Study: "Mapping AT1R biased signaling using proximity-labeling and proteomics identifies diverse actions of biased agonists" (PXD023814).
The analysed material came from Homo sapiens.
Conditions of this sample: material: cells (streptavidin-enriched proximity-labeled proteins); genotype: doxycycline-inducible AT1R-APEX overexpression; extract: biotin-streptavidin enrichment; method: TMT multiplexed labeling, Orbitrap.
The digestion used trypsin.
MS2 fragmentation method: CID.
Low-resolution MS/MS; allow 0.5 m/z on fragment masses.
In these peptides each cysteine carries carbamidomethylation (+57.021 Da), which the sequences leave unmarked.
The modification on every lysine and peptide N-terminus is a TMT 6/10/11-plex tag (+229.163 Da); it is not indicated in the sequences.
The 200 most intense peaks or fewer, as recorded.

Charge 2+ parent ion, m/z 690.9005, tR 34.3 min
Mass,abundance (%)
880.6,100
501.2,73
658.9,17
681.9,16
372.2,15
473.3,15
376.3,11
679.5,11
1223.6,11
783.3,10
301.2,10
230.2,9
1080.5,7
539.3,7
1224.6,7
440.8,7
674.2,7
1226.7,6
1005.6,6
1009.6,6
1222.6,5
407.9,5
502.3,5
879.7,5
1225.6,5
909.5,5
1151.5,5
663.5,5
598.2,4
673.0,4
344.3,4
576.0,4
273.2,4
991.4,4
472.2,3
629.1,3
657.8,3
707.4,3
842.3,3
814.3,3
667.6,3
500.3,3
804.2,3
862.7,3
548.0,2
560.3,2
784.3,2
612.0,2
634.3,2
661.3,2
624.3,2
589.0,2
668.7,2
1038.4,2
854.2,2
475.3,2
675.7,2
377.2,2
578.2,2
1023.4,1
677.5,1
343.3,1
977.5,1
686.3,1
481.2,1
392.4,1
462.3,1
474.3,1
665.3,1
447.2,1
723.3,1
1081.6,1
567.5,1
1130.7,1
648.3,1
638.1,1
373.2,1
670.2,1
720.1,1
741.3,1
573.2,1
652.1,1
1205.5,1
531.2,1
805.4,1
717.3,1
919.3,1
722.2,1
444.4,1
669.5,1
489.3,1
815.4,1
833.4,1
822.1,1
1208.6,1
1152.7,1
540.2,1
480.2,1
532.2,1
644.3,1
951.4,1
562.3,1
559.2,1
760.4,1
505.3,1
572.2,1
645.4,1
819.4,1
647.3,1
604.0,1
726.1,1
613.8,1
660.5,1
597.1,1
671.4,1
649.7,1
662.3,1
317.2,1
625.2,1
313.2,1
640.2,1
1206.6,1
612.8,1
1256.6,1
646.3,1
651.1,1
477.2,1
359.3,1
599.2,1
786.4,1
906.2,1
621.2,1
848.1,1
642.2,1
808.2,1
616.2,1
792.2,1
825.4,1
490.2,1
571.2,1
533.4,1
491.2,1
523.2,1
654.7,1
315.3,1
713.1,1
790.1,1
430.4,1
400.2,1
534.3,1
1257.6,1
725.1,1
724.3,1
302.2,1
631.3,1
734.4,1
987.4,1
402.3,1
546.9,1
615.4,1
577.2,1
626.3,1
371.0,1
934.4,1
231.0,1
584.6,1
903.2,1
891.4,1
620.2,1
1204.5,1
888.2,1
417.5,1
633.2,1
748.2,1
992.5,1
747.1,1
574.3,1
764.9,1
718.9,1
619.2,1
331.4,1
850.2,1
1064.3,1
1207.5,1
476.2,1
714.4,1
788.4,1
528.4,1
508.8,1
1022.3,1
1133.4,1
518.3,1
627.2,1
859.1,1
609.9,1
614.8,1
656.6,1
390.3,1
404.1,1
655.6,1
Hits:
1. AAEPPFYK (prob. 99%)
Mods: only the fixed ones; Formula: C61[13C]8H103N11[15N]2O16; Calculated monoisotopic mass: 1379.7855 Da; Error: +0.7 ppm; Matched intensity: 53%; Backbone bonds with an ion: 6 of 7; From protein: Insulin receptor substrate 4 (IRS4, O14654); Organism: Homo sapiens; Observed mass: 1379.786 Da; Termini: one end was not made by the enzyme
Peak annotations:
m/z 273.2: a1
m/z 301.2: b1
m/z 344.3: a2
m/z 372.2: b2
m/z 373.2: b2 isotope
m/z 376.3: y1
m/z 377.2: y1 isotope
m/z 440.8: y5²⁺
m/z 473.3: a3
m/z 501.2: b3
m/z 502.3: b3 isotope
m/z 539.3: y2
m/z 540.2: y2 isotope
m/z 598.2: b4
m/z 599.2: b4 isotope
m/z 681.9: prec-H2O²⁺
m/z 783.3: y4
m/z 784.3: y4 isotope
m/z 842.3: b6
m/z 880.6: y5
m/z 991.4: y6-H2O
m/z 992.5: y6-H2O isotope
m/z 1005.6: b7
m/z 1009.6: y6
m/z 1080.5: y7
m/z 1081.6: y7 isotope